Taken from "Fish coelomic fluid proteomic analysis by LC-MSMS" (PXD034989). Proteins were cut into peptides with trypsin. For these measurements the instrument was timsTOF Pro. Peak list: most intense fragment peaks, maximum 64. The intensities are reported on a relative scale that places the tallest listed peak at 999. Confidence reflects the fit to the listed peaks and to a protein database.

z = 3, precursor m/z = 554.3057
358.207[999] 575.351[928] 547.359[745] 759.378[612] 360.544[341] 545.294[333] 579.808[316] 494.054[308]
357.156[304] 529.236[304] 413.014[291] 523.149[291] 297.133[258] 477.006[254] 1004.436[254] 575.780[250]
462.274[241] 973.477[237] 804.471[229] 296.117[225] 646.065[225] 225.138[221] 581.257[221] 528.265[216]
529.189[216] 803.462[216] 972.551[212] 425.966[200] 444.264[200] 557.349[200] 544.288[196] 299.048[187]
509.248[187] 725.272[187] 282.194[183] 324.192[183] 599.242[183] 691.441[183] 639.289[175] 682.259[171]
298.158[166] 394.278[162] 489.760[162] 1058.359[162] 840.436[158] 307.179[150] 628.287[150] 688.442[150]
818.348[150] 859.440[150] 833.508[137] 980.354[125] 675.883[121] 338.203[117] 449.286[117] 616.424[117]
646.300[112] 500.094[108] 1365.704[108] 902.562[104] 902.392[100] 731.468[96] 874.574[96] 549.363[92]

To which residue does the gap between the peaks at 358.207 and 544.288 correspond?
Measured gap 186.081 versus residue mass 186.079: a match to tryptophan (W).

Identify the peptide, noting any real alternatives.
KAVYLLDVSQWPNK, very strong, 99%

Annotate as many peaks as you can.
358.21: y3, 444.26: b4-18, 462.27: b4, 544.29: y4, 547.36: a5, 557.35: b5-18, 575.35: b5, 688.44: b6, 759.38: y6, 803.46: b7, 840.44: y7-18, 972.55: b9-17, 973.48: y8